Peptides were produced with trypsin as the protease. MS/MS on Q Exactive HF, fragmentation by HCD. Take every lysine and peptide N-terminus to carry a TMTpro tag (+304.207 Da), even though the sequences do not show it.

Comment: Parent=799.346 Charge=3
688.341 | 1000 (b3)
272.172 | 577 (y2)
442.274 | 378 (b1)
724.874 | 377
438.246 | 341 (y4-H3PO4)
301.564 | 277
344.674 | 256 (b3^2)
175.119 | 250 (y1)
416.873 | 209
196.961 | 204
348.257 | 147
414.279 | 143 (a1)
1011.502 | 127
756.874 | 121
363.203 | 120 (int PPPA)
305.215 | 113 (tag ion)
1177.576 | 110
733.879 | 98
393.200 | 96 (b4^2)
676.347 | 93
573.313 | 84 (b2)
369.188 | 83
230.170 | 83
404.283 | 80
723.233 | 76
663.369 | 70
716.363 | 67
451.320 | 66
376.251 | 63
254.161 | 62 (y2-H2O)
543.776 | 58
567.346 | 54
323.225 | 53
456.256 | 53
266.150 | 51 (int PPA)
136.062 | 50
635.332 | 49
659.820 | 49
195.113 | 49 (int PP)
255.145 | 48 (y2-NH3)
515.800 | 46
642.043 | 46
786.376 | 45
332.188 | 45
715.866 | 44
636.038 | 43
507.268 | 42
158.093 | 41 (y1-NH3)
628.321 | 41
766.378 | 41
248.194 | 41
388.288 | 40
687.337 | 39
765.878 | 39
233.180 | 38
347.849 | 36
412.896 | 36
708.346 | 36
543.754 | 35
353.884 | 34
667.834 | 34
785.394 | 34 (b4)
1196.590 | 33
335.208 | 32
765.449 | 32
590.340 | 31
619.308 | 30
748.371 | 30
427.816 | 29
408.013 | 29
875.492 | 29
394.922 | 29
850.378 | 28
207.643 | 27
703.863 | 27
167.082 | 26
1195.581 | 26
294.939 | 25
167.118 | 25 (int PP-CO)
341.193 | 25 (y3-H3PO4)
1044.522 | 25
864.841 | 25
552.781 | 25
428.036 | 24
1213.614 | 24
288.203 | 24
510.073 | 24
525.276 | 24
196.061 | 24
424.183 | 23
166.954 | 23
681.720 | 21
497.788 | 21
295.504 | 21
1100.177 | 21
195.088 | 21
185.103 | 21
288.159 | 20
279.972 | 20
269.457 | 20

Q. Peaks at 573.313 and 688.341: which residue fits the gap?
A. The match is aspartate (D): gap 115.028, residue mass 115.027.

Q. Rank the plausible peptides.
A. HMDPPPAPM[Oxidation]QDRS[Phospho]PS[Phospho]PR
Reliability: 0.99

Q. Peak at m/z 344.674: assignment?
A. The ion b3^2 gives the peak at m/z 344.674; it corresponds to the first 3 residues (HMD), charge 2+.

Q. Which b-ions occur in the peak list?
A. b1, b2, b3 and b4.

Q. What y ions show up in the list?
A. y1 and y2.